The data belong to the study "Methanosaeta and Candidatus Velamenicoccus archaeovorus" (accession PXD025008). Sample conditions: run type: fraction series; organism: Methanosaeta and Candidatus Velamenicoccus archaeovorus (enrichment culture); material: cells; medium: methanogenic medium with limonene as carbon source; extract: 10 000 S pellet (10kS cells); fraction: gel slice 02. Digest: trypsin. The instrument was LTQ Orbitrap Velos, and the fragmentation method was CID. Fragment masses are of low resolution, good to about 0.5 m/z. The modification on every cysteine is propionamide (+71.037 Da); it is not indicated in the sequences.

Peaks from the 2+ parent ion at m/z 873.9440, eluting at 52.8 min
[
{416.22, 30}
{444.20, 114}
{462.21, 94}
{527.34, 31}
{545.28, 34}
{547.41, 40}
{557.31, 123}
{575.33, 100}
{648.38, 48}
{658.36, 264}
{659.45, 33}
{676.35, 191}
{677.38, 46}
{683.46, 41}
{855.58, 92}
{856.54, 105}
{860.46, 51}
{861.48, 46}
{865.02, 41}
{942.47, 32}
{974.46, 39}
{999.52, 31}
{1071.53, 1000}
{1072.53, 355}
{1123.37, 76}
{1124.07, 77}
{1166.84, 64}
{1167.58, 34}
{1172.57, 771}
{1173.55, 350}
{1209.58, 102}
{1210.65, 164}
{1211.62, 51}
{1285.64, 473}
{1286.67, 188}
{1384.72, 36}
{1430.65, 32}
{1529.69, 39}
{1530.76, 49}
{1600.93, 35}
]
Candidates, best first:
1. GGFTVITPNGGENWVAK - near certain, 99%
Calculated monoisotopic mass: 1745.8737 Da | Error: -0.1 ppm | Explained intensity: 81% | Cleavages seen: 9 of 16 | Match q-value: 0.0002 | Order taken from the database: G1-T4, G10-W14
Interpreted peaks:
- b(5)-H2O, 444.20
- b(5), 462.21
- y(10)-H2O++, 527.34
- a(6), 547.41
- b(6)-H2O, 557.31
- b(6), 575.33
- a(7), 648.38
- b(7)-H2O, 658.36
- b(7)-H2O isotope, 659.45
- b(7), 676.35
- b(7) isotope, 677.38
- y(8), 860.46
- precursor-H2O++, 865.02
- y(9), 974.46
- y(10), 1071.53
- y(10) isotope, 1072.53
- y(11), 1172.57
- y(11) isotope, 1173.55
- y(12), 1285.64
- y(12) isotope, 1286.67
- y(13), 1384.72
- b(14), 1430.65
- b(15), 1529.69
- b(16), 1600.93